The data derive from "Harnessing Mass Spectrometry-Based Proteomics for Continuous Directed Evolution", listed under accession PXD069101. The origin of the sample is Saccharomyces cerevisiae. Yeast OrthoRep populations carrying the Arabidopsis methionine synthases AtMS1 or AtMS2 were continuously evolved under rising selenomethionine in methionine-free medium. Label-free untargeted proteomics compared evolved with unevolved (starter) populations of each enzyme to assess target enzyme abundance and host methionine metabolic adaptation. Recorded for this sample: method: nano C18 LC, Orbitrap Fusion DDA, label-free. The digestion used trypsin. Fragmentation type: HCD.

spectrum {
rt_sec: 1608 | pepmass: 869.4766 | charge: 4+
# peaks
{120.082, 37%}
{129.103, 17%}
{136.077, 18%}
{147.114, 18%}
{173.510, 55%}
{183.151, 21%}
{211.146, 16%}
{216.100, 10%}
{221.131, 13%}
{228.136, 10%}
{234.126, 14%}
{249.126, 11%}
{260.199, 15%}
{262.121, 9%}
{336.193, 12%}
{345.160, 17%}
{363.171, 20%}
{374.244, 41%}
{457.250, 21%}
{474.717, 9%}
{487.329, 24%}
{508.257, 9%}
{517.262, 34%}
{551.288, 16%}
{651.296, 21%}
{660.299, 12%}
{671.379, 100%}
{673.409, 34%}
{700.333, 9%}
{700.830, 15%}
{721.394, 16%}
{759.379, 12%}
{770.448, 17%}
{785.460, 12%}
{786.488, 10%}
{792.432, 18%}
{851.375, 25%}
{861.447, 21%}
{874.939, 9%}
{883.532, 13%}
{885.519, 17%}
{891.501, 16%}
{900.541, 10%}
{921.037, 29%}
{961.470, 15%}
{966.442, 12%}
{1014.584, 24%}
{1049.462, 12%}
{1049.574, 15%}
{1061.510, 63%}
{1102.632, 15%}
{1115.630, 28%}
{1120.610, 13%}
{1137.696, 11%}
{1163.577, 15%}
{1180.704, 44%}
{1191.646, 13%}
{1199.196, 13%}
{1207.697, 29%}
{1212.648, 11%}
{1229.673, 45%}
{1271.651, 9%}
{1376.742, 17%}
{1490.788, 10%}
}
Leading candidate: ADTTNPHNPIPIYTVATVFNKPTVLVPTTAGPK 0.90
PTMs: none
Elemental formula: C159H252N40O47
Calculated monoisotopic mass: 3473.8559 Da
Mass error: +6.2 ppm
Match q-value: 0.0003
From protein: Saccharopine dehydrogenase [NAD(+), L-lysine-forming] (LYS1, P38998)
Protein positions: 280-312
Organism: Saccharomyces cerevisiae
Neutral mass: 3473.877 Da
Cleavage: one end was not made by the enzyme
Fragment assignments: 120.08 (imm. F); 129.10 (y1-H2O); 136.08 (imm. Y); 147.11 (y1); 228.14 (y5-H2O^2); 336.19 (y7^2); 474.72 (b9^2); 671.38 (y7); 759.38 (b14-H2O^2); 770.45 (y8); 785.46 (y15^2); 851.38 (b8); 883.53 (y9); 885.52 (y17^2); 921.04 (y18^2); 1061.51 (b10); 1102.63 (y21^2); 1180.70 (y12); 1199.20 (y23-NH3^2); 1207.70 (y23^2); 1271.65 (b12)